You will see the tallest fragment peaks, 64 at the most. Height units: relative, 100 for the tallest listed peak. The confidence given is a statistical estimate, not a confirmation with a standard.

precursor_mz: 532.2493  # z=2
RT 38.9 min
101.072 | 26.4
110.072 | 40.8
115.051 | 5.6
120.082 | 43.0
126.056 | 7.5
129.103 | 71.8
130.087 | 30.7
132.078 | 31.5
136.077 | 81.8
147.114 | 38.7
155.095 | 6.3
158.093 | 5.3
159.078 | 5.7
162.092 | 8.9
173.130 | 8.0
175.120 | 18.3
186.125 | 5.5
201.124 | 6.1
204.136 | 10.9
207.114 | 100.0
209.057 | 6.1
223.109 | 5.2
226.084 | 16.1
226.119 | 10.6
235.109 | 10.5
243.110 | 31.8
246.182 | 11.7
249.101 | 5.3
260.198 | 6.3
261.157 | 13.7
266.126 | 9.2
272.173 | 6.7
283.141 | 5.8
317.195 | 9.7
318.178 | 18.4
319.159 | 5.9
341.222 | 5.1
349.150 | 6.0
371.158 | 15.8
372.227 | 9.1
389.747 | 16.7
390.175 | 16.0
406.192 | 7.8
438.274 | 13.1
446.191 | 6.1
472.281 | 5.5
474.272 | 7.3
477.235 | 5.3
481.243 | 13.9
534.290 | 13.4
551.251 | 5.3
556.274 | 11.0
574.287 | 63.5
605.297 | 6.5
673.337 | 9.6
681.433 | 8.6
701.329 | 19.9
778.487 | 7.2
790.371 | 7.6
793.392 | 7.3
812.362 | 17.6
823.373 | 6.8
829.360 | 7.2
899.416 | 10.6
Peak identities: y1 (147.114), y2 (261.157), y3 (318.178), y4 (481.243), y6 (701.329), b2 (235.109), y1-18 (129.103), y1-17 (130.087), y7-17 (812.362), a2 (207.114), int(QGY) (349.150), Q immonium (101.072), F immonium (120.082), Y immonium (136.077)
Call: SFQGYYGNK, 99%
Molecular formula: C49H66N12O15
Matched intensity: 47%
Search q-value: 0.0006
Neutral mass: 1062.484 Da

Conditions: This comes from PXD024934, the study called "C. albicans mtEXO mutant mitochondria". Species of origin: Candida albicans. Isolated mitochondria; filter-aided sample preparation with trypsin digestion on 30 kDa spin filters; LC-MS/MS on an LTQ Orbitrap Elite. Sample conditions: material: isolated mitochondria; extract: FASP trypsin digest. Digestion: trypsin. MS2 spectra: HCD, acquired on LTQ Orbitrap Elite.